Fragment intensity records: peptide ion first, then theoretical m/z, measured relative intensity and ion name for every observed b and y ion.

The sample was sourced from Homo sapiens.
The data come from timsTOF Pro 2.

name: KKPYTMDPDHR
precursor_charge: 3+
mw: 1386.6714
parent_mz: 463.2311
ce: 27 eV
mz_values: [312.178, 517.313, 618.361, 871.373, 517.722, 770.325, 427.205, 524.258]
intensity_values: [999, 966, 516, 500, 450, 433, 383, 183]
annotation: ["y2", "b4", "b5", "y7", "y8^2", "y6", "y3", "y4"]

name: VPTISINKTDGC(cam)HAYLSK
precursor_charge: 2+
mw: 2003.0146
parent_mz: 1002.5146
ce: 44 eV
mz_values: [581.329, 718.388, 498.292, 411.260, 1151.515, 1286.641, 510.292, 1393.653]
intensity_values: [999, 840, 619, 571, 555, 174, 159, 159]
annotation: ["y5", "y6", "b5", "b4", "y10", "b12", "y4", "y12"]

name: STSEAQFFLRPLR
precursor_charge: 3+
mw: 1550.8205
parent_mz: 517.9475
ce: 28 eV
mz_values: [474.793, 574.340, 654.441, 689.362, 538.822, 638.862, 385.256, 682.378, 584.293]
intensity_values: [999, 859, 462, 462, 438, 413, 248, 215, 173]
annotation: ["y7^2", "y9^2", "y5", "b12^2", "y8^2", "y10^2", "y3", "y11^2", "b10^2"]

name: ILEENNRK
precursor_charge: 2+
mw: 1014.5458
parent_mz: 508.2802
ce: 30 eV
mz_values: [660.342, 789.385, 417.257, 531.300, 599.304, 902.469]
intensity_values: [999, 653, 493, 320, 293, 280]
annotation: ["y5", "y6", "y3", "y4", "b5", "y7"]